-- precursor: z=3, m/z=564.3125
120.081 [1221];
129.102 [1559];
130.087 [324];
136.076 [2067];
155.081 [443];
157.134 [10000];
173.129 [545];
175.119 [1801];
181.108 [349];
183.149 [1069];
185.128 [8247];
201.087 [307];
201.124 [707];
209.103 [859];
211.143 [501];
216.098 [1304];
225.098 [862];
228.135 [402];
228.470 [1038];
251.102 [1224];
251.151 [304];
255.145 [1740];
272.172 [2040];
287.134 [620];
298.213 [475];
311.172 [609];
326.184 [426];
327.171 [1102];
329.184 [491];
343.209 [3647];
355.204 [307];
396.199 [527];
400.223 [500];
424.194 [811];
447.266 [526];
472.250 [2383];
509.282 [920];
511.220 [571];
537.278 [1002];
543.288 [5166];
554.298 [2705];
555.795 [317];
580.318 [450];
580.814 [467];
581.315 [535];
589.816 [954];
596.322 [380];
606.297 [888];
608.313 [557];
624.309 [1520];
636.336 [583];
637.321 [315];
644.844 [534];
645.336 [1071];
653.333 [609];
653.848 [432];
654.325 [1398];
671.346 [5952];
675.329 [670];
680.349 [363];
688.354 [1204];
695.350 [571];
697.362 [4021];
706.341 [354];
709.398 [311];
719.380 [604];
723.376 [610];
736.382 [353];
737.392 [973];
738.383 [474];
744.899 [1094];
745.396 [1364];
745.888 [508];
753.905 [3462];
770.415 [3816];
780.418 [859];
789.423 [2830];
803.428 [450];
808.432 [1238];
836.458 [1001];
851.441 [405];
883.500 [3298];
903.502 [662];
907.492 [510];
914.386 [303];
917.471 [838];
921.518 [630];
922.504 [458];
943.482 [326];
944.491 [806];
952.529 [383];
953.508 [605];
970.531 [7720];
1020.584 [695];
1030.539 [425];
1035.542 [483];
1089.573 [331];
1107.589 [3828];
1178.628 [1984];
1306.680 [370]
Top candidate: LALSQAHSLVQAEAPR
Chance of being right: 99%
Could also be: none
Modified residues: none | Monoisotopic mass: 1689.9162 Da | Precursor mass error: -0.3 ppm | Residues the ladder does not order: none
Annotation: a2 = 157.134, internal LS-CO = 173.129, y1 = 175.119, internal AH-CO = 181.108, b2 = 185.128, internal AE = 201.087, internal LS = 201.124, internal AH = 209.103, internal SQ = 216.098, internal HS = 225.098, internal VQ = 228.135, y2-NH3 = 255.145, y2 = 272.172, internal SQA = 287.134, b3 = 298.213, internal LSQ-H2O = 311.172, y3-NH3 = 326.184, y6-H2O^2 = 327.171, internal LSQ = 329.184, y3 = 343.209, internal SQAH = 424.194, y4 = 472.250, y5 = 543.288, y10^2 = 554.298, y11-H2O^2 = 580.814, y11-H2O^2 isotope = 581.315, y11^2 = 589.816, y12-H2O^2 = 644.844, y12-NH3^2 = 645.336, y6-H2O = 653.333, y12^2 = 653.848, y6-NH3 = 654.325, y6 = 671.346, y13-H2O^2 = 688.354, y13^2 = 697.362, y14-H2O^2 = 744.899, y14-NH3^2 = 745.396, y14^2 = 753.905, y7 = 770.415, y15-H2O^2 = 780.418, y15^2 = 789.423, b8 = 808.432, y8 = 883.500, b9-H2O = 903.502, b9 = 921.518, y9-H2O = 952.529, y9-NH3 = 953.508, y9 = 970.531, b10 = 1020.584, y10-H2O = 1089.573, y10 = 1107.589, y11 = 1178.628, y12 = 1306.680

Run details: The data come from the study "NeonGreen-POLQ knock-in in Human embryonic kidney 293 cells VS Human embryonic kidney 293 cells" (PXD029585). Species of origin: Homo sapiens. Nuclear extracts (5 mg) immunoprecipitated with mNeonGreen-Trap magnetic agarose beads, on-bead trypsin/LysC digestion, C18 StageTip desalting; label-free nanoLC-MS/MS on Orbitrap Exploris 480. Conditions of this sample: strain: HEK-293T; material: nuclear extract; extract: mNeonGreen-Trap immunoprecipitation. The protein sample was treated with trypsin for digestion. Instrument used: Orbitrap Exploris 480. Fragmentation used: HCD.